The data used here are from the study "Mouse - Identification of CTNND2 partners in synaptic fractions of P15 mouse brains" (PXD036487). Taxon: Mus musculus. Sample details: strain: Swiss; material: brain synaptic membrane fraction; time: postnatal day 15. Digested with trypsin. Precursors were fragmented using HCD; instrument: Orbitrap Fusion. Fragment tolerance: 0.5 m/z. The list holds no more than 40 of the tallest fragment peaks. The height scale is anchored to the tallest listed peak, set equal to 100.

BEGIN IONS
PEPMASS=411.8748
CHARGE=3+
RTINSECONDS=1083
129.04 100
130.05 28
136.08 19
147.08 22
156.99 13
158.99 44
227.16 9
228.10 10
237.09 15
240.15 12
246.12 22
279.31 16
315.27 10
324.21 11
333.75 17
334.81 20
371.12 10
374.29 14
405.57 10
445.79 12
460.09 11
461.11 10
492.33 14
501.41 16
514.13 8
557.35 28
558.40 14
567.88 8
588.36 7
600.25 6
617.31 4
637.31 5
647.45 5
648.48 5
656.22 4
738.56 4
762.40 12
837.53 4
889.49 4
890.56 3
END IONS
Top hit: [Acetyl]-GDEKDSWKVK (very high)
Calculated monoisotopic mass: 1232.6037 Da; Matched intensity: 48%; Backbone bonds with an ion: 7 of 9; Residues the ladder does not order: D2-E3, S6-W7
Ion assignments: 129.04 = y1-H2O | 147.08 = y1 | 158.99 = immonium W | 246.12 = y2 | 315.27 = y5-H2O^2 | 324.21 = y5^2 | 374.29 = y3 | 445.79 = y7^2 | 501.41 = y8-H2O^2 | 567.88 = y9^2 | 647.45 = y5 | 656.22 = b6-H2O | 762.40 = y6